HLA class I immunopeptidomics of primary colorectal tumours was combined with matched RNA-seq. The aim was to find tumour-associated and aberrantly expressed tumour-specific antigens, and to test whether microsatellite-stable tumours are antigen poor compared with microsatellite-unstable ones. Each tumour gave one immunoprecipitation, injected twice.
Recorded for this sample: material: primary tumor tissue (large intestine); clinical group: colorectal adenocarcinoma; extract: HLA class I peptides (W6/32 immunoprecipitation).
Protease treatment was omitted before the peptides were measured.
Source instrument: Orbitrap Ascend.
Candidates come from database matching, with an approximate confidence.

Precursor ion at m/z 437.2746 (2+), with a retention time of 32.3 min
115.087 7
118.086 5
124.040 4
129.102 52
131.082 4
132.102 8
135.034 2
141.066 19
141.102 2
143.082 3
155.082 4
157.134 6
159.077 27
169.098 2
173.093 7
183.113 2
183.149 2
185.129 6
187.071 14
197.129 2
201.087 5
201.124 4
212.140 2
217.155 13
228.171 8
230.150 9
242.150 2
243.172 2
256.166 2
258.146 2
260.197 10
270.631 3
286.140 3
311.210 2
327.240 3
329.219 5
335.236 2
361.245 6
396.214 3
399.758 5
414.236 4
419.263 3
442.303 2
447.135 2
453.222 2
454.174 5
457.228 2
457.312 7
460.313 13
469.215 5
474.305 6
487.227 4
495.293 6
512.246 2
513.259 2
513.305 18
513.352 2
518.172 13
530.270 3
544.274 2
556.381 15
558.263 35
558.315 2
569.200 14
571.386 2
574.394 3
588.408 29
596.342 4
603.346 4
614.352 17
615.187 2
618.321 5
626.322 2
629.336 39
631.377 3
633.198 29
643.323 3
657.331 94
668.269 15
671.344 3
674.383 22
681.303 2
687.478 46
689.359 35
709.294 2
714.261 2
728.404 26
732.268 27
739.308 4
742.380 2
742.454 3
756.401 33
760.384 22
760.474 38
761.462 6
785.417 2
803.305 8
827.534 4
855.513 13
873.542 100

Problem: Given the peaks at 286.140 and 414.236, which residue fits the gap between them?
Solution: For a gap of 128.096, the match is lysine (K), with residue mass 128.095.

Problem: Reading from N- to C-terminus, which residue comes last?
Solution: L/I, that is, leucine or isoleucine.

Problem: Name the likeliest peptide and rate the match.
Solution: GEVKVTKL, 99%

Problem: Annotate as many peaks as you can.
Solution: 132.10 y1; 260.20 y2; 361.25 y3; 460.31 y4; 588.41 y5; 687.48 y6; 187.07 b2; 286.14 b3; 414.24 b4; 513.31 b5; 614.35 b6; 742.45 b7; 243.17 y2-NH3; 442.30 y4-H2O; 571.39 y5-NH3; 335.24 y6-H2O++; 399.76 y7-H2O++; 495.29 b5-H2O; 596.34 b6-H2O; 159.08 a2; 258.15 a3; 873.54 prec; 311.21 int(KVT-H2O); 327.24 int(VKV); 329.22 int(KVT); 457.31 int(KVTK)

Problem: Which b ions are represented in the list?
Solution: b2, b3, b4, b5, b6 and b7.

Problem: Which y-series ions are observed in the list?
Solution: y1, y2, y3, y4, y5 and y6.